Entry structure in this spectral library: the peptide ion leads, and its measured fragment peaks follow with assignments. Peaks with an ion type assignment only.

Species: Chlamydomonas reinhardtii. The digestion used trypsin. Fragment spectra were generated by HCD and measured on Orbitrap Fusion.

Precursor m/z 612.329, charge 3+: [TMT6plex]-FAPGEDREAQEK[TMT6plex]
<peaks>
230.171|0.935 intact tag
349.244|0.141 a1+
376.277|0.407 y1+
377.238|0.401 b1+
420.281|0.116 a2+
448.275|0.781 b2+
486.773|0.085 y6-NH3++
495.284|0.786 y6++
501.767|0.150 b7++
505.319|0.315 y2+
544.286|0.064 y7-NH3++
552.796|1.000 y7++
566.289|0.081 b8++
602.352|0.120 b4+
606.322|0.162 prec-H2O+++
616.352|0.118 y3-NH3+
633.376|0.336 y3+
694.358|0.745 y10++
703.399|0.115 a5+
704.416|0.402 y4+
721.365|0.069 y11-NH3++
729.876|0.502 y11++
730.373|0.659 y11++ isotope
731.395|0.673 b5+
818.426|0.074 a6+
833.456|0.334 y5+
846.424|0.477 b6+
985.499|0.161 b7-NH3+
1114.528|0.088 b8-NH3+
</peaks>
Confidence in the match: almost certain